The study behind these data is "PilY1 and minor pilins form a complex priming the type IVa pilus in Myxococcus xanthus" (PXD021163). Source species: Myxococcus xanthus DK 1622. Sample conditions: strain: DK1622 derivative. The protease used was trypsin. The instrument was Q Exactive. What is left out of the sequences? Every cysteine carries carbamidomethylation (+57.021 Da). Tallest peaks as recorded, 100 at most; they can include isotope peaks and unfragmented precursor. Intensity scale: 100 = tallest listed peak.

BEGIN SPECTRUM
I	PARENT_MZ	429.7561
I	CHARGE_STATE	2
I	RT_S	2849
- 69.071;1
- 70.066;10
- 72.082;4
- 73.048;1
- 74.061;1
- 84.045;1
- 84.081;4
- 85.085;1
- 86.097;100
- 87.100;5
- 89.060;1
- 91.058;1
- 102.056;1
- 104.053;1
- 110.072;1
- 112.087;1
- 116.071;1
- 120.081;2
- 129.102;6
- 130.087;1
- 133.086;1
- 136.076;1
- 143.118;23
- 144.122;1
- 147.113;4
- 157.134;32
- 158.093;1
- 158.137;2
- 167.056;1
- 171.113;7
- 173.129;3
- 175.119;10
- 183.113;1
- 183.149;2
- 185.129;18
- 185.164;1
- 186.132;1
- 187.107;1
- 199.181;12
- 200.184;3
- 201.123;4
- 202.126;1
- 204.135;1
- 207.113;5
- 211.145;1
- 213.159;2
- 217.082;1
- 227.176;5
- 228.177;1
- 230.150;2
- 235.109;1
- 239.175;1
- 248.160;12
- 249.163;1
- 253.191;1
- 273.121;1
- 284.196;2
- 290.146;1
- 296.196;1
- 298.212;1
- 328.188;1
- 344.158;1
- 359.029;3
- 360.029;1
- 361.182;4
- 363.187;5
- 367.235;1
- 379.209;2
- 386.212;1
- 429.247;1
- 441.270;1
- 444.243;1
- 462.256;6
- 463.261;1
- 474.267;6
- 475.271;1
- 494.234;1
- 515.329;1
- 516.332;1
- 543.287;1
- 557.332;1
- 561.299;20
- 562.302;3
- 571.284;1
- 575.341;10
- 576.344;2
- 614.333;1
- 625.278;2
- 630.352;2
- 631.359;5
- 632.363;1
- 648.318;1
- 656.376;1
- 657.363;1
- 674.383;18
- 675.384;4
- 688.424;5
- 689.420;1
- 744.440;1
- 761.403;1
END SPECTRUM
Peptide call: ALLSLADR (almost certain)
Formula: C37H67N11O12
Explained intensity: 62%
Cleavages seen: 6 of 7
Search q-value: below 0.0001
Protein: FAD-binding FR-type domain-containing protein (MXAN_5336, Q1D1I7)
Neutral mass: 857.498 Da
Peaks accounted for: L/I immonium (86.097) | L/I immonium isotope (87.100) | R-NH3 immonium (112.087) | a2+ (157.134) | y1-NH3+ (158.093) | a2+ isotope (158.137) | int(LS-CO) (173.129) | y1+ (175.119) | int(LS-H2O) (183.113) | b2+ (185.129) | b2+ isotope (186.132) | int(LL-CO) (199.181) | int(LL-CO) isotope (200.184) | int(LS) (201.123) | int(LS) isotope (202.126) | int(LL) (227.176) | int(LL) isotope (228.177) | y2-NH3+ (273.121) | y2+ (290.146) | b3+ (298.212) | y3-NH3+ (344.158) | y3+ (361.182) | b4-H2O+ (367.235) | y4+ (474.267) | y4+ isotope (475.271) | y5-H2O+ (543.287) | y5+ (561.299) | y5+ isotope (562.302) | y6-H2O+ (656.376) | y6+ (674.383) | y6+ isotope (675.384)
Further peaks fit a co-eluting peptide: GLILVDTK, charge 2, m/z 429.77; its peaks: y1+ (147.113) | b2+ (171.113) | y2+ (248.160) | b3+ (284.196) | y3+ (363.187) | y4+ (462.256) | y5+ (575.341) | y6+ (688.424)